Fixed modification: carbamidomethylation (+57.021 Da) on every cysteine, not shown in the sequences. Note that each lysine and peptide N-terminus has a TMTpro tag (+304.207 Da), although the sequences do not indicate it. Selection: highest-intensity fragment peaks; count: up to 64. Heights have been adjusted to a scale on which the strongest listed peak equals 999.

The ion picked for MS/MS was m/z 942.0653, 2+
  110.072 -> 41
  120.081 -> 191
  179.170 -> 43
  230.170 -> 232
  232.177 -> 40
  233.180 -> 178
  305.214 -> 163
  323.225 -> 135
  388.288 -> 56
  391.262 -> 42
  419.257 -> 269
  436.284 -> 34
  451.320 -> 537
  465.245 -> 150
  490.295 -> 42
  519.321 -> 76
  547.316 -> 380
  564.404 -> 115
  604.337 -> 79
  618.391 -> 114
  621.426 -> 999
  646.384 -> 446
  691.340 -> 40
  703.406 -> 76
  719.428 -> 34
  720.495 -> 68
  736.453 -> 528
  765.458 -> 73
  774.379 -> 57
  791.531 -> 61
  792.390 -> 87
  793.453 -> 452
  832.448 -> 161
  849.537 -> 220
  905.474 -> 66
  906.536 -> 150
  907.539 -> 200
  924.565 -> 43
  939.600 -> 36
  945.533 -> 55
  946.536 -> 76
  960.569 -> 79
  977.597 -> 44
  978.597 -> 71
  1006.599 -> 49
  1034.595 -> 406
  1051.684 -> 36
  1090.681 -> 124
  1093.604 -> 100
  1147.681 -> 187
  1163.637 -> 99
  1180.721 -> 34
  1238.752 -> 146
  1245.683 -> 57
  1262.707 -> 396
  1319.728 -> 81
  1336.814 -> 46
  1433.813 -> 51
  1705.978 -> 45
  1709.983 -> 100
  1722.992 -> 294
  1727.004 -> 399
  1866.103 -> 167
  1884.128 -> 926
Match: NANVEIFAVGIK
Reliability: 99%
Mass error: -0.7 ppm
From protein: Collagen alpha-1(XII) chain (COL12A1, A0A9F2NBY7)
Taxon: Python bivittatus
Measured neutral mass: 1882.116 Da
Residues the ladder does not order: none
Annotation: 120.081 (imm. F), 305.214 (tag ion), 391.262 (a1), 419.257 (b1), 451.320 (y1), 490.295 (b2), 564.404 (y2), 604.337 (b3), 621.426 (y3), 703.406 (b4), 720.495 (y4), 791.531 (y5), 832.448 (b5), 945.533 (b6), 1051.684 (y7), 1163.637 (b8), 1180.721 (y8), 1245.683 (b9-NH3), 1262.707 (b9), 1319.728 (b10)

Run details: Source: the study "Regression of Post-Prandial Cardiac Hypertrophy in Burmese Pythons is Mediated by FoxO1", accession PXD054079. The sample is from Python bivittatus. enzyme=trypsin. Note that the instrument was Q Exactive HF-X. The peak lists were processed by MaxQuant, which moves fragments of known charge to their 1+ m/z.